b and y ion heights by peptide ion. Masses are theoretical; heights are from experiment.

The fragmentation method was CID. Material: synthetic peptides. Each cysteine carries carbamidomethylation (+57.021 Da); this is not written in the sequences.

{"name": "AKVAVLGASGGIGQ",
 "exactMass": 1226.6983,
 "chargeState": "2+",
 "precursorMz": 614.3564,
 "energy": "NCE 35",
 "mass": [200.139,204.098,299.208,317.182,355.732,370.245,374.203,427.758,431.225,456.269,469.313,518.257,541.322,578.838,582.397,589.294,639.419,646.315,710.456,759.400,797.488,854.509,858.468,911.531,929.505,1024.615,1028.573,1081.636],
 "intensity": [3,15,4,5,2,21,5,3,13,1,58,51,7,5,100,13,14,76,54,97,21,7,29,10,6,75,12,45],
 "ann": ["b2","y2","b3","y3","b8 2+","b4","y4","b10 2+","y5","b11 2+","b5","y6","b13 2+","y13 2+","b6","y7","b7","y8","b8","y9","b9","b10","y10","b11","y11","b12","y12","b13"]}

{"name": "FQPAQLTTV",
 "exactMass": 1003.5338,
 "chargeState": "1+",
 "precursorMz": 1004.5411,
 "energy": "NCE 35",
 "mass": [444.224,561.324,572.283,685.367,729.414,786.414,887.462],
 "intensity": [1,4,6,32,100,30,39],
 "ann": ["b4","y5","b5","b6","y7","b7","b8"]}

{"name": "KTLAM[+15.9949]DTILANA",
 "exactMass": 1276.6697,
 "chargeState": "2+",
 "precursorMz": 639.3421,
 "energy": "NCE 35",
 "mass": [204.098,275.135,343.234,388.219,389.194,414.271,501.303,502.278,537.797,561.307,594.818,602.351,676.333,717.378,777.381,864.413,890.465,935.450,1003.549,1074.586,1149.582],
 "intensity": [9,7,3,12,1,3,2,13,31,3,100,2,3,2,3,2,37,2,36,47,1],
 "ann": ["y2","y3","b3","y4","b7 2+","b4","y5","b9 2+","b10 2+","b5","b11 2+","y6","b6","y7","b7","y8","b8","y9","b9","b10","y11"]}

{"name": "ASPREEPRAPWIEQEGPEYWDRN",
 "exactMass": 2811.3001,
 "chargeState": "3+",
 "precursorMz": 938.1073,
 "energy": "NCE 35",
 "mass": [289.162,412.230,462.238,497.757,541.273,590.268,639.323,670.315,695.865,753.331,760.386,824.416,882.374,888.937,917.448,979.427,1030.495,1036.448,1072.003,1112.027,1136.525,1165.491,1201.046,1205.067,1262.580,1277.639,1293.549,1390.723,1422.592,1519.765,1535.676,1818.808],
 "intensity": [4,2,3,2,5,2,3,42,3,11,10,5,1,18,2,6,15,21,100,8,3,4,2,3,65,4,6,2,3,1,1,2],
 "ann": ["y2","b4","b8 2+","b9 2+","b5","y4","b11 2+","b6","b12 2+","y5","b13 2+","b14 2+","y6","b15 2+","b16 2+","y7","b18 2+","y8","y17 2+","b19 2+","y18 2+","y9","y19 2+","b20 2+","b21 2+","b11","y10","b12","y11","b13","y12","y14"]}

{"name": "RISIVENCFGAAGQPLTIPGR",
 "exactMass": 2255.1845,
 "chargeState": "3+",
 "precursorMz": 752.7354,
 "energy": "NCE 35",
 "mass": [329.193,357.224,377.235,406.735,441.264,442.277,470.309,486.750,505.293,540.812,543.325,560.284,569.377,588.795,624.314,642.857,656.409,659.832,688.343,698.420,722.872,779.893,800.899,812.462,844.415,857.441,881.520,893.949,907.965,938.542,950.491,964.507,972.493,1009.579,1013.033,1041.544,1080.616,1119.562,1137.637,1176.583,1247.620,1318.657,1375.679,1503.737],
 "intensity": [52,1,11,3,3,18,4,2,2,2,14,2,7,4,9,3,5,23,14,7,2,2,3,3,2,11,8,3,28,24,5,100,6,7,3,2,2,6,3,2,4,3,2,6],
 "ann": ["y3","b3","y7 2+","b7 2+","y8 2+","y4","b4","b8 2+","y10 2+","y11 2+","y5","b9 2+","b5","b10 2+","b11 2+","y13 2+","y6","b12 2+","b13 2+","b6","y14 2+","y15 2+","b15 2+","b7","y16 2+","b16 2+","y8","y17 2+","b17 2+","y9","y18 2+","b18 2+","b8","y10","b19 2+","b20 2+","y11","b9","y12","b10","b11","b12","b13","b14"]}

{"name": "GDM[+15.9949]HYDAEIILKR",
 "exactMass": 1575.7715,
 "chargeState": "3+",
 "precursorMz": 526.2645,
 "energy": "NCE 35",
 "mass": [175.119,265.195,303.214,321.737,368.124,386.258,403.642,416.298,421.777,457.150,479.290,529.382,560.822,581.248,620.213,629.351,637.790,642.466,702.869,735.240,771.509,806.277,842.546,935.320,1048.404,1161.488],
 "intensity": [19,19,19,100,3,6,6,90,42,13,13,10,52,10,10,65,3,35,6,23,10,10,10,71,23,3],
 "ann": ["y1","y4 2+","y2","y5 2+","b6 2+","y6 2+","b7 2+","y3","y7 2+","b4","y8 2+","y4","y9 2+","b10 2+","b5","y10 2+","b11 2+","y5","y11 2+","b6","y6","b7","y7","b8","b9","b10"]}

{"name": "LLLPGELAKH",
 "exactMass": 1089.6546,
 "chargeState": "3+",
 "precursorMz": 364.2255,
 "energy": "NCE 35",
 "mass": [156.077,227.175,340.259,355.209,376.208,432.751,489.293],
 "intensity": [3,14,3,2,16,100,11],
 "ann": ["y1","b2","b3","y3","y7 2+","y8 2+","y9 2+"]}

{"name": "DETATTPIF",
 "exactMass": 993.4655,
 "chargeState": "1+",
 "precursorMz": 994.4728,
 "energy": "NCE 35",
 "mass": [346.124,376.223,417.162,477.271,518.209,578.318,619.257,649.356,716.310,750.403,829.394],
 "intensity": [7,61,6,35,4,11,100,9,4,13,65],
 "ann": ["b3","y3","b4","y4","b5","y5","b6","y6","b7","y7","b8"]}

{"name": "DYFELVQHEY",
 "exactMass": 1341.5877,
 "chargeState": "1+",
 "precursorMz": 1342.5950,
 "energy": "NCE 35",
 "mass": [426.166,448.183,555.209,576.241,668.293,675.310,767.361,788.394,895.420,917.436,1032.479,1064.505,1161.521,1227.568],
 "intensity": [1,8,5,7,12,6,15,8,5,5,40,7,100,19],
 "ann": ["b3","y3","b4","y4","b5","y5","b6","y6","b7","y7","b8","y8","b9","y9"]}

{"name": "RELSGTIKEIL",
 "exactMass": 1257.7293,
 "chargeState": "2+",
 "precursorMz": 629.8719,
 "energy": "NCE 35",
 "mass": [245.186,286.151,374.229,399.235,443.261,486.267,487.300,502.324,507.783,543.289,551.821,564.325,615.408,644.336,757.420,885.515,1014.558],
 "intensity": [2,2,2,6,5,5,1,11,96,3,2,100,3,12,70,31,8],
 "ann": ["y2","b2","y3","b3","b8 2+","b4","y9 2+","y4","b9 2+","b5","y10 2+","b10 2+","y5","b6","b7","b8","b9"]}

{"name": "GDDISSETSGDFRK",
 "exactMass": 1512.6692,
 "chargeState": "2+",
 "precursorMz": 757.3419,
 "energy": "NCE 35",
 "mass": [288.083,303.214,401.167,405.709,450.282,470.230,488.199,513.746,557.262,565.309,575.231,613.804,622.331,684.289,704.273,709.363,728.831,805.321,810.410,892.353,939.453,949.375,1026.485,1064.401,1113.517,1211.470,1367.571],
 "intensity": [4,4,33,2,100,7,8,8,60,11,5,2,38,19,20,76,3,5,93,6,42,3,52,49,57,3,9],
 "ann": ["b3","y2","b4","y7 2+","y3","y8 2+","b5","y9 2+","y10 2+","y4","b6","y11 2+","y5","b13 2+","b7","y6","y13 2+","b8","y7","b9","y8","b10","y9","b11","y10","b12","b13"]}

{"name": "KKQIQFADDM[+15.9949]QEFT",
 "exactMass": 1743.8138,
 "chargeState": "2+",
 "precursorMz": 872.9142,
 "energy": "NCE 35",
 "mass": [385.256,480.269,498.340,524.235,611.300,626.398,671.271,675.330,739.851,773.467,786.297,808.867,813.385,844.504,901.324,959.531,972.362,1074.558,1119.430,1221.593,1247.489,1349.652,1360.573,1478.694,1488.631,1616.726],
 "intensity": [3,3,11,4,3,18,11,12,74,29,7,3,100,26,1,45,7,51,14,10,7,5,4,3,3,1],
 "ann": ["b3","b8 2+","b4","y4","b10 2+","b5","y5","b11 2+","b12 2+","b6","y6","y13 2+","b13 2+","b7","y7","b8","y8","b9","y9","b10","y10","b11","y11","b12","y12","y13"]}

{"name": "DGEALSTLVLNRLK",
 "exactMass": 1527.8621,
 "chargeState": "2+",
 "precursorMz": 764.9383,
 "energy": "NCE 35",
 "mass": [260.197,302.098,373.135,416.298,478.816,486.219,522.332,530.341,573.251,578.874,614.393,635.344,643.425,674.299,678.914,691.886,707.425,742.493,787.383,855.577,886.452,956.625,999.536,1043.657,1156.741,1227.778,1269.680,1382.764],
 "intensity": [2,5,12,6,2,8,10,23,3,13,21,5,51,3,6,1,100,51,5,32,7,35,3,71,13,4,8,10],
 "ann": ["y2","b3","b4","y3","y8 2+","b5","y9 2+","y4","b6","y10 2+","y11 2+","b12 2+","y5","b7","y12 2+","b13 2+","y13 2+","y6","b8","y7","b9","y8","b10","y9","y10","y11","b12","b13"]}